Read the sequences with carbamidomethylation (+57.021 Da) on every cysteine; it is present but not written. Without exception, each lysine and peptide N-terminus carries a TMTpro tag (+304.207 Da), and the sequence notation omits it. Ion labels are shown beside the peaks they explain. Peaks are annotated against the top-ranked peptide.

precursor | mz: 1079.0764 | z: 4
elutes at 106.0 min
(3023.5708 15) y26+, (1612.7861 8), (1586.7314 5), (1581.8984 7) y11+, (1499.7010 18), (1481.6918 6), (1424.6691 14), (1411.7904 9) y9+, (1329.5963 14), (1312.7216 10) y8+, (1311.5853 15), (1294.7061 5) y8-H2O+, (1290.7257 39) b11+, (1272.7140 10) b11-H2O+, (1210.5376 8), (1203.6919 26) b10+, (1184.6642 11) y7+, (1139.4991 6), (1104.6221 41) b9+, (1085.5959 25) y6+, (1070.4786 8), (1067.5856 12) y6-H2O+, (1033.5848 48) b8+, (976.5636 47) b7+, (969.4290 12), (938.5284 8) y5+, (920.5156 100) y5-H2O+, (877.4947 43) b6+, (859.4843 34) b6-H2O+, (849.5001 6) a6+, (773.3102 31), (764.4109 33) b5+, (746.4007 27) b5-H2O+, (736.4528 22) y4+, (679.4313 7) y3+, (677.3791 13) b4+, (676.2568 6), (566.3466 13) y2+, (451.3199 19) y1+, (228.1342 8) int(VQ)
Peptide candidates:
#1 EGSVSIVGAVSPPGGDFSDPVTSATLGIVQVFW(+15.99)GLDK	90%
Mods: oxidation on W33; Chemical formula: C183[13C]14H308N42[15N]4O61; Calculated monoisotopic mass: 4312.2764 Da; Bonds covered: 18 of 36; Protein: V-type proton ATPase catalytic subunit A (Atp6v1a, A0A1W2Q641); Protein positions: 447-483; Taxon: Rattus norvegicus; Precursor neutral mass: 4312.276 Da; Order not fixed by the main ion series: E1-V4, P12-L26, G27-I28

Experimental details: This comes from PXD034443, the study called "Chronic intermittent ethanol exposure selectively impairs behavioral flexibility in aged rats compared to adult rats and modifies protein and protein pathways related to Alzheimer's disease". Biological source: Rattus norvegicus. Experimental condition: material: hippocampus; time: aged (70 weeks old at start); tmt mix: ethanol gavage and water gavage rats; fraction: 10. The protein sample was treated with trypsin for digestion. The spectra were recorded on Q Exactive HF.